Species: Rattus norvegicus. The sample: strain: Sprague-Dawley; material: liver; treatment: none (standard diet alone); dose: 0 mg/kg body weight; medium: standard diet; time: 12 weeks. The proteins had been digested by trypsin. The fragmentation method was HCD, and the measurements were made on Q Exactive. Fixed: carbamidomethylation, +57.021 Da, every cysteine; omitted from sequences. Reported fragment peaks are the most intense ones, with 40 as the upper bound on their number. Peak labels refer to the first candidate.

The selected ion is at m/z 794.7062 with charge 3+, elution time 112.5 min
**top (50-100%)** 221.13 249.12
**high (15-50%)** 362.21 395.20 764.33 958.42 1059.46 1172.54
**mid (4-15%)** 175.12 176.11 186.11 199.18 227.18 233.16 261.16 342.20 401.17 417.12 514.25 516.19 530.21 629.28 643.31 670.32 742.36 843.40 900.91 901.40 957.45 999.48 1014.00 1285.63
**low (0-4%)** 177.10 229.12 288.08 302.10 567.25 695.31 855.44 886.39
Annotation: y1 = 175.12, y3 = 395.20, y5 = 567.25, y6 = 695.31, b2 = 249.12, b3 = 362.21, a2 = 221.13, internal-LL-28 = 199.18, internal-LL = 227.18, internal-LD = 229.12, internal-FL-28 = 233.16, internal-FL = 261.16, internal-DGD = 288.08, internal-GDE = 302.10, internal-LLD = 342.20, internal-LDGD = 401.17, internal-DGDE = 417.12
Plausible peptides:
#1 TFLLDGDEVIITGH(ox)CQGDGYR - 0.35
Precursor neutral mass: 2381.097 Da